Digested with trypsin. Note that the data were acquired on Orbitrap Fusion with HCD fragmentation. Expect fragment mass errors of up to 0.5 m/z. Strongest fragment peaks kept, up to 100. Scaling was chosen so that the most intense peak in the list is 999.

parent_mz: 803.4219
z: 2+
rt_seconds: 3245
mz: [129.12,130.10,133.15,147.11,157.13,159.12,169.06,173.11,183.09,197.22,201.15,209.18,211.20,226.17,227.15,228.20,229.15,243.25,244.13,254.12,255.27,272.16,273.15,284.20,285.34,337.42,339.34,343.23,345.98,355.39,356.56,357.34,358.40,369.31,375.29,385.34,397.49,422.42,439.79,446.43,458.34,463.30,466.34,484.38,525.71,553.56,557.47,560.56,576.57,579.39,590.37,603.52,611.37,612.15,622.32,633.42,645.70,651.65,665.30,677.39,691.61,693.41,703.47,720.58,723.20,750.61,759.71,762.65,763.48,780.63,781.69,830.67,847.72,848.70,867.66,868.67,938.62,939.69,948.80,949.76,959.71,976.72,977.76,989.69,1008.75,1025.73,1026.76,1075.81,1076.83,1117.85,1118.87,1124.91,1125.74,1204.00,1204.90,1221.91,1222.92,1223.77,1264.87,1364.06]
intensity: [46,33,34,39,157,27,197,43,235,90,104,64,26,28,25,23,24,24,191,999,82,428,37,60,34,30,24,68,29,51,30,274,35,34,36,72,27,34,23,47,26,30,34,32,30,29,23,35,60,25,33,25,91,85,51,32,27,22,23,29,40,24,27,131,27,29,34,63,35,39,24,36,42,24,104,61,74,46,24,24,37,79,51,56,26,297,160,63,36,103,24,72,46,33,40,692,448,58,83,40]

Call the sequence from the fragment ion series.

The precursor ion (m/z 803.4219, charge 2+) has a neutral mass of 1604.829 Da.

Starting from water plus a proton (19.018), the y series reads from the C-terminus:
y 375.29: +356.27 = a gap of unknown composition
y 446.43: +71.14 = A
y 560.56: +114.13 = N
y 720.58: +160.02 = C(+57.02)
y 867.66: +147.08 = F
y 938.62: +70.96 = A
y 1025.73: +87.11 = S
y 1124.91: +99.18 = V
y 1221.91: +97.00 = P
Remainder from the last y ion to MH+: 383.93 = a gap of unknown composition

b series, N-terminal end first, starting from the mass of a proton (1.007):
b2 201.15: +200.14 = a mass that would fit A + E, or L/I + S, or T + V
b3 272.16: +71.01 = A
b4 385.34: +113.18 = L/I

Combined: [gap 200.14]ALPVSAFC(cam)NA[gap 356.27]. These steps give only the mass of each gap. L = Leu or Ile.

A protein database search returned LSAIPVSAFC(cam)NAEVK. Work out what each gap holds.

LS accounts for the 200.14 gap (calc. 200.116).
EVK accounts for the 356.27 gap (calc. 356.206).
Peptide mass: 1604.823 Da (calculated).

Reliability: firm
Annotation:
183.09	b2-H2O
201.15	b2
254.12	b3-H2O
272.16	b3
357.34	y3-H2O or a4
375.29	y3
385.34	b4
446.43	y4
553.56	a6
560.56	y5
611.37	y11++
720.58	y6
867.66	y7
938.62	y8
939.69	y8 M+1
1008.75	y9-NH3
1025.73	y9
1026.76	y9 M+1
1124.91	y10
1125.74	y10 M+1
1221.91	y11
1222.92	y11 M+1